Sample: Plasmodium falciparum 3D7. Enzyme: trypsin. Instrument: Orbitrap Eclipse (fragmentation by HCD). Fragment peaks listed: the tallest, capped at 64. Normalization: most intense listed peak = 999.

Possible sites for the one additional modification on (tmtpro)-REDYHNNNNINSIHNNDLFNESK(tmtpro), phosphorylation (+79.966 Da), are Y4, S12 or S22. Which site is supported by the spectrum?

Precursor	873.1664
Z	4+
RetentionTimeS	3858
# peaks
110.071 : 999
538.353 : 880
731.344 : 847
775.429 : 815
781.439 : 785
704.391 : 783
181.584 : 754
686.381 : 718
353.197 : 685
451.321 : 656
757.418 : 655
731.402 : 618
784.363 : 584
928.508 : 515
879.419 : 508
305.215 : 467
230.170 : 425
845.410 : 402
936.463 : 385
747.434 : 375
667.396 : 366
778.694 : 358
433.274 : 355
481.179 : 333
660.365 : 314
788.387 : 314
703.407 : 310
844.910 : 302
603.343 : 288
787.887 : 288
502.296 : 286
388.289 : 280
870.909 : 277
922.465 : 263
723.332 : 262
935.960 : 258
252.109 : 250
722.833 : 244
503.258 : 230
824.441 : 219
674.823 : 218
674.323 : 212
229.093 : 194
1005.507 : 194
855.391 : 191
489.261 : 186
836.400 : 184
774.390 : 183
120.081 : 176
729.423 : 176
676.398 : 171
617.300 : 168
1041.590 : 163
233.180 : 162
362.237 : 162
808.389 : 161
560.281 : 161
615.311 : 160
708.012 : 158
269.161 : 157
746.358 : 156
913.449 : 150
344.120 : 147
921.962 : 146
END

S12 accounts for b9²⁺ at 731.344, b10²⁺ at 787.887 and b11²⁺ at 844.910, which Y4 cannot do. For y2 at 538.353, y4 at 781.439 and y5 at 928.508, S12 gives a match and placement on S22 gives none. (tmtpro)-REDYHNNNNINS(ph)IHNNDLFNESK(tmtpro), modified at S12.

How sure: 99%
Fragment matches:
110.07: immonium H
120.08: immonium F
229.09: internal NN
252.11: internal HN
305.22: whole tag
344.12: internal NND
353.20: b3²⁺
451.32: y1
481.18: internal HNND
503.26: b5²⁺
538.35: y2
560.28: b6²⁺
617.30: b7²⁺
667.40: y3
674.32: b8²⁺
674.82: b8²⁺ M+1
722.83: b9-NH3²⁺
723.33: b9-NH3²⁺ M+1
731.34: b9²⁺
781.44: y4
787.89: b10²⁺
788.39: b10²⁺ M+1
836.40: b11-NH3²⁺
844.91: b11²⁺
845.41: b11²⁺ M+1
879.42: b12-H3PO4²⁺
928.51: y5
935.96: b13-H3PO4²⁺
936.46: b13-H3PO4²⁺ M+1
1005.51: b5
1041.59: y6